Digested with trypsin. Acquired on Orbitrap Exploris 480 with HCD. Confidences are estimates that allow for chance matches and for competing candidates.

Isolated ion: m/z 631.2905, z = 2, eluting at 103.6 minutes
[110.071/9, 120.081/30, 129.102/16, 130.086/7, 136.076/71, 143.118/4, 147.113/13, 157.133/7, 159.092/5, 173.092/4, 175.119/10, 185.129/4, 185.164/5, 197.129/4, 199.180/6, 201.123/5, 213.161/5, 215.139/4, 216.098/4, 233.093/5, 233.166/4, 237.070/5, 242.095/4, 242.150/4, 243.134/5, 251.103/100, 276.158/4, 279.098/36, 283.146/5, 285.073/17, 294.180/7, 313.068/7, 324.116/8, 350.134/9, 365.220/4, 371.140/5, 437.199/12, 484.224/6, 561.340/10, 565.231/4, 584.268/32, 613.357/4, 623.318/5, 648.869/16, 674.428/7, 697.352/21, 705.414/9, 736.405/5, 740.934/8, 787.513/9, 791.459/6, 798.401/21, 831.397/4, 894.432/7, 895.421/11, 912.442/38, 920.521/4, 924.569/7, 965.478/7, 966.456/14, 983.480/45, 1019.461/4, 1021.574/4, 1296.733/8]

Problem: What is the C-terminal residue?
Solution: Arginine, R.

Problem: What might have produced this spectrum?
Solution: DYANTLFIC(mmts)R, confident

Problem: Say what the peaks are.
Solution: 251.103 a2+, 136.076 imm(Y), 983.480 y8+, 912.442 y7+, 279.098 b2+, 584.268 y4+, 120.081 imm(F), 798.401 y6+, 697.352 y5+, 966.456 y8-NH3+, 437.199 y3+, 895.421 y7-NH3+, 175.119 y1+, 350.134 b3+, 324.116 y2+, 965.478 y8-H2O+, 894.432 y7-H2O+, 216.098 internal NT, 215.139 internal TL, 197.129 internal TL-H2O
Looks chimeric with: YC(mmts)TAISGDLHILPVAFK, 3+, precursor 631.99. Ions: 147.113 y1+, 294.180 y2+, 313.068 b2+, 365.220 y3+, 561.340 y5+, 674.428 y6+, 924.569 y8+, 1296.733 y12+